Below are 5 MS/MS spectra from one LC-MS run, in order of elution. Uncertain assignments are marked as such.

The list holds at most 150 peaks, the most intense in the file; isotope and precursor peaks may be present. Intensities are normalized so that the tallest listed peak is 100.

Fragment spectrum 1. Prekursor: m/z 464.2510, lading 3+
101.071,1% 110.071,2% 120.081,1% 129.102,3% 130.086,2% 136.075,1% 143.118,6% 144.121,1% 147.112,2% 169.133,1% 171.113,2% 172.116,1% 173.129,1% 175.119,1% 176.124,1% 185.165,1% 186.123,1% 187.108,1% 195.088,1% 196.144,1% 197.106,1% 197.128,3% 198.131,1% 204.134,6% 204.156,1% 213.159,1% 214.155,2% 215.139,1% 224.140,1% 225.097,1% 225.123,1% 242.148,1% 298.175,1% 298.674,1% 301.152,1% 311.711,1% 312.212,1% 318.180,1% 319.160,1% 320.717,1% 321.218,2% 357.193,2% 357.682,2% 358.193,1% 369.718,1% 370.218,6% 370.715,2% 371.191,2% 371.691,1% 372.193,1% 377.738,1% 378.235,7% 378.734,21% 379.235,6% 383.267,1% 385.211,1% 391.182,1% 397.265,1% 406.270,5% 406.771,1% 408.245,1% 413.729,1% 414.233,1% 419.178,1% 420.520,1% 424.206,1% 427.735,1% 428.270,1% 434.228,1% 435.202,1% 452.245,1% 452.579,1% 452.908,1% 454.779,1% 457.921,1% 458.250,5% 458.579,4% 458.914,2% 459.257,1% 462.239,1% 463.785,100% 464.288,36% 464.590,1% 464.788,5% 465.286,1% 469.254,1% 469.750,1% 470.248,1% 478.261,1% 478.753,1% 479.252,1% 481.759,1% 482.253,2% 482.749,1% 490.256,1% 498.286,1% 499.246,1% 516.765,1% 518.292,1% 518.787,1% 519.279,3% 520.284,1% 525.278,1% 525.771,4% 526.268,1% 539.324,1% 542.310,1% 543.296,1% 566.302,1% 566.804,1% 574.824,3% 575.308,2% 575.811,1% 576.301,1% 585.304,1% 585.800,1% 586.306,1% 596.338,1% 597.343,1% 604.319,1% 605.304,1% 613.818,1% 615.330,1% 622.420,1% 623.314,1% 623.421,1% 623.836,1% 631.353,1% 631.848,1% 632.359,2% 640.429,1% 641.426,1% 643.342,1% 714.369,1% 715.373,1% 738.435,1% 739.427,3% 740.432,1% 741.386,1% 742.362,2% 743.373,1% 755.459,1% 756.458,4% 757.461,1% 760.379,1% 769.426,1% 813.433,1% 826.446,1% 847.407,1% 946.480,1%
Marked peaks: 204.134: y2, 458.250: precursor-H2O³⁺, 525.771: y10²⁺, 129.102: y1-H2O, 519.279: y5, 742.362: b7-NH3, 110.071: imm. H, 371.191: b7-H2O²⁺, 632.359: y6, 482.253: y9²⁺, 575.308: y11²⁺, 147.112: y1, 214.155: a2, 130.086: y1-NH3, 585.304: b11-H2O²⁺, 413.729: y8²⁺, 319.160: y3, 371.691: b7-H2O²⁺ M+1, 826.446: y8, 575.811: y11²⁺ M+1, 526.268: y10²⁺ M+1, 186.123: y2-H2O, 224.140: b2-H2O, 566.302: y11-H2O²⁺, 414.233: y8²⁺ M+1, 478.753: b9-NH3²⁺, 741.386: b7-H2O, 520.284: y5 M+1, 101.071: a1, 605.304: b6-NH3, 946.480: y9-NH3, 187.108: y2-NH3, 604.319: b6-H2O, 516.765: y10-H2O²⁺, 478.261: b9-H2O²⁺, 769.426: y7, 385.211: y7²⁺, 225.123: b2-NH3, 479.252: b9-NH3²⁺ M+1, 613.818: b12-H2O²⁺, 566.804: y11-H2O²⁺ M+1, 419.178: internal SHGH, 301.152: y3-H2O, 427.735: b8-H2O²⁺, 372.193: b7-H2O²⁺ M+2, 242.148: b2, 615.330: y6-NH3
Hits:
  QLVSHGHITVN(deam)GK, probability 0.99
Molecular formula: C60H99N19O19

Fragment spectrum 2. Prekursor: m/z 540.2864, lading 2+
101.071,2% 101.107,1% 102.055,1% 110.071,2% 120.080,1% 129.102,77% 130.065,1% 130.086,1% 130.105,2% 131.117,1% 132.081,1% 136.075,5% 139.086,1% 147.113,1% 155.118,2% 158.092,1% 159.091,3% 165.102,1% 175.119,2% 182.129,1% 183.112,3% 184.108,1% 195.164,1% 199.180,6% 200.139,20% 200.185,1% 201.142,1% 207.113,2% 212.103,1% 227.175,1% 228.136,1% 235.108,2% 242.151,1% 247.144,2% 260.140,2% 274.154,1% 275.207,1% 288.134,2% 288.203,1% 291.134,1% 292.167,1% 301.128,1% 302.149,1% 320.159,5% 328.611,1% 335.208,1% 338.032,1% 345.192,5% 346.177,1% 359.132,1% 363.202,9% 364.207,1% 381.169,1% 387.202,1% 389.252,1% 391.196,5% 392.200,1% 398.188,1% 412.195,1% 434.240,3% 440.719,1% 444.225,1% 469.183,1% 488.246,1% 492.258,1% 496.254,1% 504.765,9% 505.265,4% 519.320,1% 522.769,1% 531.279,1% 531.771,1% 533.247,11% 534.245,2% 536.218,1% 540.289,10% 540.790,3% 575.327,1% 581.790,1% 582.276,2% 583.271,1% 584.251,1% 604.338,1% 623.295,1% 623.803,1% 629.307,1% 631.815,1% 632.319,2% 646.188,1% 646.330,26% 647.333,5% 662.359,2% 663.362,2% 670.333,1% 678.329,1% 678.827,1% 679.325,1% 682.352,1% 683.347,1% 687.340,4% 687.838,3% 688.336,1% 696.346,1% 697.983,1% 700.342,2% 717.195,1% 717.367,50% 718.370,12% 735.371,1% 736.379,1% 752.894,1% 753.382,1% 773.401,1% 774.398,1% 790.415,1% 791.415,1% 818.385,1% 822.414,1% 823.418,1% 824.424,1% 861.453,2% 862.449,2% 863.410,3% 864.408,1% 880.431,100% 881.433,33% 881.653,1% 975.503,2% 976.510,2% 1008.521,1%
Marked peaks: 880.431: y8, 717.367: y7, 881.433: y8 M+1, 646.330: y6, 200.139: b2, 718.370: y7 M+1, 533.247: y5, 540.289: precursor²⁺, 504.765: y9²⁺, 363.202: b3, 647.333: y6 M+1, 345.192: b3-H2O, 136.075: imm. Y, 505.265: y9²⁺ M+1, 434.240: b4, 540.790: precursor²⁺ M+1, 183.112: b2-NH3, 863.410: y8-NH3, 175.119: y1, 534.245: y5 M+1, 207.113: internal YA-CO, 235.108: internal YA, 700.342: y7-NH3, 364.207: b3 M+1, 496.254: y9-NH3²⁺, 335.208: a3, 201.142: b2 M+1, 346.177: b3-NH3, 1008.521: y9, 158.092: y1-NH3, 864.408: y8-NH3 M+1, 629.307: y6-NH3, 101.107: imm. K, 531.279: precursor-H2O²⁺, 120.080: imm. F, 440.719: y8²⁺, 359.132: internal N(-nh3)GFG, 531.771: precursor-NH3²⁺, 444.225: b9-H2O²⁺, 292.167: internal KY, 182.129: b2-H2O
Hits:
  AKYAIN(-nh3)GFGR, probability 0.70

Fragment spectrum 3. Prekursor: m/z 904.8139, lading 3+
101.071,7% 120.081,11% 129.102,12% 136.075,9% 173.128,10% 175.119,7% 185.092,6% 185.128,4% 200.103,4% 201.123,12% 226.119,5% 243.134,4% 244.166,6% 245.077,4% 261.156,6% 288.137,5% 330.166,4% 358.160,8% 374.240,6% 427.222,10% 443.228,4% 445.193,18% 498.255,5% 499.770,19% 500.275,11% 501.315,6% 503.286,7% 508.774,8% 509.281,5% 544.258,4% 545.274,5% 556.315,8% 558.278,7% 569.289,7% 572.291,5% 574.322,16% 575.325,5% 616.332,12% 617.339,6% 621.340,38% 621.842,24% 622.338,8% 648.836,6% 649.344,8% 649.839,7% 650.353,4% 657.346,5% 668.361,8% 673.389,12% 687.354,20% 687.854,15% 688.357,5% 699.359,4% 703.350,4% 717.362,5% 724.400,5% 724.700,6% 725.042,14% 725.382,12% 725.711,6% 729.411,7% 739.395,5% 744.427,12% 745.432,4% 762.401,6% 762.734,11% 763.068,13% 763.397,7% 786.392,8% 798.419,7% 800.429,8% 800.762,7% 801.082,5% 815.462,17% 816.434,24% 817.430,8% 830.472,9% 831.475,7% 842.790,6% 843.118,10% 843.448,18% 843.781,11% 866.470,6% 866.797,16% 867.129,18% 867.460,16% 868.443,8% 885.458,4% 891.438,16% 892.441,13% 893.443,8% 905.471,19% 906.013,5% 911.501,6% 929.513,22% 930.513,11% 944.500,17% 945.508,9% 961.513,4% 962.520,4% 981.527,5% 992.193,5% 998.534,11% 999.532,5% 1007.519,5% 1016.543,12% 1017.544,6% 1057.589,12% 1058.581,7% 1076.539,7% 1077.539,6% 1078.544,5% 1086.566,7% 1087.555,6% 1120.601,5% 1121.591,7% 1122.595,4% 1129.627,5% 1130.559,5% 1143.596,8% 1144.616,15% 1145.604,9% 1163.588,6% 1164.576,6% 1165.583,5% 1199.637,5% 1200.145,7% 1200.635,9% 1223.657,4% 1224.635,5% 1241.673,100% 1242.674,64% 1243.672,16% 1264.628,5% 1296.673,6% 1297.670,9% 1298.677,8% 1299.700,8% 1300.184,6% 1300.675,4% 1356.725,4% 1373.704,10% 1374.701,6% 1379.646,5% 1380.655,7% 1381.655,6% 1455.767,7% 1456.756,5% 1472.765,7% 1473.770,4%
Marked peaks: 944.500: y8-NH3, 616.332: y5, 945.508: y8-NH3 M+1, 830.472: y7, 831.475: y7 M+1, 1076.539: y9, 1380.655: y12 M+1, 101.071: imm. Q, 175.119: y1, 1077.539: y9 M+1, 617.339: y5 M+1, 501.315: y4, 1163.588: y10, 1381.655: y12 M+2, 1078.544: y9 M+2, 1379.646: y12, 1120.601: b12, 724.400: b8, 226.119: b3-H2O, 1264.628: y11, 1007.519: b11, 962.520: y8 M+1, 961.513: y8
Hits:
  ATAPLAQAPDALLVDTSDMTIDQVVR via the M+1 peak, probability 0.90
Molecular formula: C116H195N31O41S

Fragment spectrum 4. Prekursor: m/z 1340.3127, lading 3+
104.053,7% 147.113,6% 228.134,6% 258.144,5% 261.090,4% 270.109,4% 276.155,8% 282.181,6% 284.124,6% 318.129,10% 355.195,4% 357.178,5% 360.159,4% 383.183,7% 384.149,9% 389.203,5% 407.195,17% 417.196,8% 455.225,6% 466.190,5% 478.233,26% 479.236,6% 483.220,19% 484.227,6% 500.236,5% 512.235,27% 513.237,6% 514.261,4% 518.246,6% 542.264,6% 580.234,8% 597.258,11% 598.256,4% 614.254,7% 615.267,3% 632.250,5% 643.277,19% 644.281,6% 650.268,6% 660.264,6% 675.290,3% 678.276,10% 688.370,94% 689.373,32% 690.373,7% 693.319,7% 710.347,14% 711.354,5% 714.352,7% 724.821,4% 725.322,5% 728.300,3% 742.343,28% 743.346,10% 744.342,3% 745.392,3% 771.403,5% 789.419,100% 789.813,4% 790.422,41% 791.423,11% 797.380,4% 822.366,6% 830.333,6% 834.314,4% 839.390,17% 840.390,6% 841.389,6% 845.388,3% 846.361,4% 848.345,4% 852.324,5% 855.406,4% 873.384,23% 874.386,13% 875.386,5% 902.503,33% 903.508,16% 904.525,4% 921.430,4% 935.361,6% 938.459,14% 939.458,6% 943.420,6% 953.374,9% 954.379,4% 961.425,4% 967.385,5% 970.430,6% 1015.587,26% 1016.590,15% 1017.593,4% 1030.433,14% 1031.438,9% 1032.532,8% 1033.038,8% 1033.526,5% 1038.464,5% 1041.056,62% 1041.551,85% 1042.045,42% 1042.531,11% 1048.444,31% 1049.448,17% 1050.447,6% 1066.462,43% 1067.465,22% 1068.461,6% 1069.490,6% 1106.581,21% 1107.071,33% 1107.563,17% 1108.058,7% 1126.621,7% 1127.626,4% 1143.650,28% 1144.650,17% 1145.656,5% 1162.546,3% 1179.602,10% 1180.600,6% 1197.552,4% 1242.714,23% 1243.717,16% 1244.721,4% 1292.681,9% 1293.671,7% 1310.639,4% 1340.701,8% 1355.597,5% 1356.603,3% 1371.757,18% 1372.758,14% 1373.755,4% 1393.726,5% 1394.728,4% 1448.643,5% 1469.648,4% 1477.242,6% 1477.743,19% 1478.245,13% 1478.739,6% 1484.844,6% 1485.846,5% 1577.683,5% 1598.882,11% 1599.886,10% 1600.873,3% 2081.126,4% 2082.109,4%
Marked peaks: 789.419: y7, 688.370: y6, 1041.551: y19²⁺ M+1, 1041.056: y19²⁺, 1066.462: b10, 1042.045: y19²⁺ M+2, 790.422: y7 M+1, 902.503: y8, 689.373: y6 M+1, 1048.444: b10-H2O, 1143.650: y10, 512.235: internal PEGVE, 478.233: y4, 1015.587: y9, 1242.714: y11, 1067.465: b10 M+1, 1106.581: y20²⁺, 1477.743: y27²⁺ M+1, 483.220: internal PGDNV, 643.277: internal PEGVEM, 1371.757: y12, 407.195: y3, 1144.650: y10 M+1, 1049.448: b10-H2O M+1, 903.508: y8 M+1, 1243.717: y11 M+1, 1016.590: y9 M+1, 1372.758: y12 M+1, 1478.245: y27²⁺ M+2, 1598.882: y14, 791.423: y7 M+2, 678.276: b7, 1599.886: y14 M+1, 318.129: b3, 384.149: internal PGDN, 953.374: b9, 1032.532: y19-NH3²⁺, 276.155: y2, 417.196: b4, 1033.038: y19-NH3²⁺ M+1, 104.053: imm. M, 690.373: y6 M+2, 1126.621: y10-NH3, 935.361: b9-H2O, 518.246: b5, 1068.461: b10 M+2, 644.281: internal PEGVEM M+1, 513.237: internal PEGVE M+1, 660.264: b7-H2O, 1478.739: y27²⁺ M+3, 542.264: internal PIAME, 147.113: y1, 1484.844: y13, 1477.242: y27²⁺, 284.124: internal PEG, 484.227: internal PGDNV M+1, 282.181: internal PIA, 479.236: y4 M+1, 228.134: internal NL, 1050.447: b10-H2O M+2, 852.324: b8, 1485.846: y13 M+1, 258.144: y2-H2O, 1038.464: a10, 1448.643: b14, 389.203: a4, 1145.656: y10 M+2, 771.403: y7-H2O, 357.178: internal NLE, 1577.683: b15, 500.236: b5-H2O, 1373.755: y12 M+2, 1127.626: y10-NH3 M+1, 1244.721: y11 M+2, 270.109: internal PGD, 834.314: b8-H2O, 360.159: internal VEM, 261.090: internal EM, 1017.593: y9 M+2, 954.379: b9 M+1
Hits:
  TTDVTGCC(pam)TLPEGVEMVMPGDNVNLEVQLITPIAMEK, probability 0.75

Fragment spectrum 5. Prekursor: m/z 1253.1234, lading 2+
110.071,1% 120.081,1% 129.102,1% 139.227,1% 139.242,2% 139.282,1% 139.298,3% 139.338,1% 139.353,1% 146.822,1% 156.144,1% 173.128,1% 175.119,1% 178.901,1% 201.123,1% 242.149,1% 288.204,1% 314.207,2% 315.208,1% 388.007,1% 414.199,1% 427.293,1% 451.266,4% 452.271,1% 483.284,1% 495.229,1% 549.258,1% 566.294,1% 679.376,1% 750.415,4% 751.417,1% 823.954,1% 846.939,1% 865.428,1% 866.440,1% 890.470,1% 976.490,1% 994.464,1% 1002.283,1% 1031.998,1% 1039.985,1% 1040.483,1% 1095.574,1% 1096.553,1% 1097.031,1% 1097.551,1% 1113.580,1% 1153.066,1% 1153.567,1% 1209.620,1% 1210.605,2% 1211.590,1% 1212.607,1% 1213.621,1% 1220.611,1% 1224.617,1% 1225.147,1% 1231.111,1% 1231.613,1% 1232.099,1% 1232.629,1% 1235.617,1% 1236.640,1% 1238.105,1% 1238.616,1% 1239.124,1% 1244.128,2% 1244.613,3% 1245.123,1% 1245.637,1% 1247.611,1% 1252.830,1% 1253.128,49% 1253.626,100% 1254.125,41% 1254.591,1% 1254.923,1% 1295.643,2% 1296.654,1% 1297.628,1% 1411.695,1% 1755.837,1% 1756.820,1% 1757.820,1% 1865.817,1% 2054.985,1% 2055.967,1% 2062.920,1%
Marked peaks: 1253.626: precursor²⁺ M+1, 1253.128: precursor²⁺, 1254.125: precursor²⁺ M+2, 451.266: y3, 750.415: y6, 1244.613: precursor-NH3²⁺, 1210.605: b11, 314.207: b3, 1295.643: y11, 1244.128: precursor-H2O²⁺, 175.119: y1, 1755.837: b16, 1245.123: precursor-NH3²⁺ M+1, 751.417: y6 M+1, 1296.654: y11 M+1, 201.123: b2, 452.271: y3 M+1, 1040.483: y18²⁺ M+1, 2054.985: b19, 1039.985: y18²⁺, 1095.574: b10, 566.294: y4, 173.128: a2, 1153.066: y20²⁺, 1153.567: y20²⁺ M+1, 1209.620: y21²⁺, 427.293: b4, 120.081: imm. F, 288.204: y2, 315.208: b3 M+1, 679.376: y5
Hits:
  SIIIPSVSFEDTTVEDAIDYLR + a sodium ion in place of a proton (+21.982 Da) (site open), probability 0.90

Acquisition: Source organism: Akkermansia muciniphila ATCC BAA-835. The proteins were cleaved with trypsin. Acquired on Orbitrap Exploris 480 with HCD.